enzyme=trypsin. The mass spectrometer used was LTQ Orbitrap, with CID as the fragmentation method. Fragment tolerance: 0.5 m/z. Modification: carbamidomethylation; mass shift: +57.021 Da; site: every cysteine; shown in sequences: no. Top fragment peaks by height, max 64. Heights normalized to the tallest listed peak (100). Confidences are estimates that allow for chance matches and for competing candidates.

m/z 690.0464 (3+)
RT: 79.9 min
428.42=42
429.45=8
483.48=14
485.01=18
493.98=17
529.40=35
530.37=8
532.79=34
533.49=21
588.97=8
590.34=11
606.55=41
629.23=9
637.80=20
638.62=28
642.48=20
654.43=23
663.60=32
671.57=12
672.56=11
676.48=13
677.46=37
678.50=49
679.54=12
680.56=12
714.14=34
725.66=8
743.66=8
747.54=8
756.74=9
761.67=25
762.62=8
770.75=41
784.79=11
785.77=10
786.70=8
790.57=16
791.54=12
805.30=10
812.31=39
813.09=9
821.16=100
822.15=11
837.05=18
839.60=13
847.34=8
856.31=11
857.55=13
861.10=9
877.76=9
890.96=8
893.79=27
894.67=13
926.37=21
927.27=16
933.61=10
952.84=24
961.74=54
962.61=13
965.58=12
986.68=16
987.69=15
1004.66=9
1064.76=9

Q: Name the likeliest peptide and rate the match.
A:
#1 SGRPTFFTAVFNTLTPAIK	99%

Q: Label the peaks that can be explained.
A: 428.42 -> y4 | 483.48 -> b9++ | 529.40 -> y5 | 530.37 -> y5 isotope | 532.79 -> b10++ | 606.55 -> b11++ | 638.62 -> y12++ | 642.48 -> y6 | 663.60 -> b12++ | 714.14 -> b13++ | 725.66 -> y7-H2O | 743.66 -> y7 | 770.75 -> b14++ | 821.16 -> b15++ | 857.55 -> y8 | 961.74 -> b18++ | 965.58 -> b9 | 1004.66 -> y9

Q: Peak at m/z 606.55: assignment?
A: The ion b11++ gives the peak at m/z 606.55; it corresponds to the first 11 residues (SGRPTFFTAVF), charge 2+.